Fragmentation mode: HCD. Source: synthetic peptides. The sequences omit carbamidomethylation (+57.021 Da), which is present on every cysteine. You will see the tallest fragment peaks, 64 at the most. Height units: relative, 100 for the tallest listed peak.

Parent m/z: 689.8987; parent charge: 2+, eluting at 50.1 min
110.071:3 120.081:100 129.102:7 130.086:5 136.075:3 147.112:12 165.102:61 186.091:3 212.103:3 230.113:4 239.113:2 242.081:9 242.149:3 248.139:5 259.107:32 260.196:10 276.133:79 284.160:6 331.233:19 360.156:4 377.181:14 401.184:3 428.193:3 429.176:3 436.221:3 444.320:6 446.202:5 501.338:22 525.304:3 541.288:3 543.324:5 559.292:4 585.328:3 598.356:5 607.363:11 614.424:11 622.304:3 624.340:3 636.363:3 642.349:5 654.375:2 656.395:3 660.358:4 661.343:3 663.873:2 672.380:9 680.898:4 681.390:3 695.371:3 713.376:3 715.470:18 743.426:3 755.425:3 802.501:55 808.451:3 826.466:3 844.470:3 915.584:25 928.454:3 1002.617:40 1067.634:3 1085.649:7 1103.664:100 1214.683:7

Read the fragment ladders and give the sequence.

The precursor at m/z 689.8987 with charge 2+ has a neutral mass of 1377.783 Da.

y series, read from the C-terminus, beginning at water plus a proton (19.018):
y1 147.112: +128.094 = K
y2 260.196: +113.084 = L/I
y3 331.233: +71.037 = A
y4 444.320: +113.087 = L/I
y5 501.338: +57.018 = G
y6 614.424: +113.086 = L/I
y7 715.470: +101.046 = T
y8 802.501: +87.031 = S
y9 915.584: +113.083 = L/I
y10 1002.617: +87.033 = S
y11 1103.664: +101.047 = T
End of the y ladder to MH+: 275.13 = a mass that would fit F + Q, or K + M(+15.99)

b-ion ladder, read starting at the N-terminus, from a single proton (1.007):
b2 276.133: +275.126 = a mass that would fit F + Q, or K + M(+15.99)
b3 377.181: +101.048 = T

What the steps support is <275.126>TSLSTLGLALK; they leave the rest open. L stands for leucine or isoleucine, which have the same mass.

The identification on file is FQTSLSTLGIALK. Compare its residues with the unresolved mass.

The gap of 275.126 is FQ, calculated 275.127.
Total: 1377.787 Da calculated, 1377.783 Da from the precursor.

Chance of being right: 99%
Peak labels: 120.081 immonium F, 129.102 y1-H2O, 130.086 y1-NH3, 147.112 y1, 212.103 int QT-H2O, 230.113 int QT, 242.149 int GIA, 248.139 a2, 259.107 b2-NH3, 260.196 y2, 276.133 b2, 331.233 y3, 360.156 b3-NH3, 377.181 b3, 444.320 y4, 446.202 b4-H2O, 501.338 y5, 607.363 y12-H2O²⁺, 614.424 y6, 680.898 p-H2O²⁺, 681.390 p-NH3²⁺, 715.470 y7, 802.501 y8, 915.584 y9, 1002.617 y10, 1085.649 y11-H2O, 1103.664 y11, 1214.683 b12-H2O